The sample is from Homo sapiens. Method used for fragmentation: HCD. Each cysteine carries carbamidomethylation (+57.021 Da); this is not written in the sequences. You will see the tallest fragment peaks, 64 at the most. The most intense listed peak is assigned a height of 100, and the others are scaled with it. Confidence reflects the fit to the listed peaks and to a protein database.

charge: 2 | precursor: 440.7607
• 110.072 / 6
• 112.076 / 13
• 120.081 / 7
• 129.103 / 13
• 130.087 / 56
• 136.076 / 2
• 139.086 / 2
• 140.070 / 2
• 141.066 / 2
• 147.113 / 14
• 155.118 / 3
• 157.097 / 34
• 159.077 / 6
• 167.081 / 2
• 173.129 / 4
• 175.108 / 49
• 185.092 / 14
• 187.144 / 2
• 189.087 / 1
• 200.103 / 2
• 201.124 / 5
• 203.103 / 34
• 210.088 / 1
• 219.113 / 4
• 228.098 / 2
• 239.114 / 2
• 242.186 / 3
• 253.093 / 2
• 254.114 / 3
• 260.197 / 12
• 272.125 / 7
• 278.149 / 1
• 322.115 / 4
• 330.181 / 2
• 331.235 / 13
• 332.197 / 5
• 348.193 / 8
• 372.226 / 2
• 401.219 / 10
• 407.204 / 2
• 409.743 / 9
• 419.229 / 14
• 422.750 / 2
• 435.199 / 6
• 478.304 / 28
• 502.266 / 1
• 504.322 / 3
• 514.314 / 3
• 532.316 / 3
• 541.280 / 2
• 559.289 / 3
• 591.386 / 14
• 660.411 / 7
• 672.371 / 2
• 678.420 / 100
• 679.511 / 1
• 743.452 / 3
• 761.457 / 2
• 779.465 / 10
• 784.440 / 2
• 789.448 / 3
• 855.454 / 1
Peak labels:
y1 +K: 147.11
y2 +L: 260.20
y3 +A: 331.24
y4 +F: 478.30
y5 +I: 591.39
y6 +S: 678.42
y7 +T: 779.47
b2 +TT: 203.10
y1-H2O: 129.10
y1-NH3: 130.09
y2-H2O: 242.19
y6-H2O: 660.41
y7-H2O: 761.46
b2-H2O: 185.09
b3-H2O: 272.13
a2: 175.11
SI-CO internal: 173.13
TS internal: 189.09
SI internal: 201.12
FA internal: 219.11
SIF-H2O internal: 330.18
IFA internal: 332.20
SIF internal: 348.19
SIFA internal: 419.23
imm. F: 120.08
Best candidate: TTSIFALK (0.99)
Precursor error: +0.3 ppm
Taxon: Homo sapiens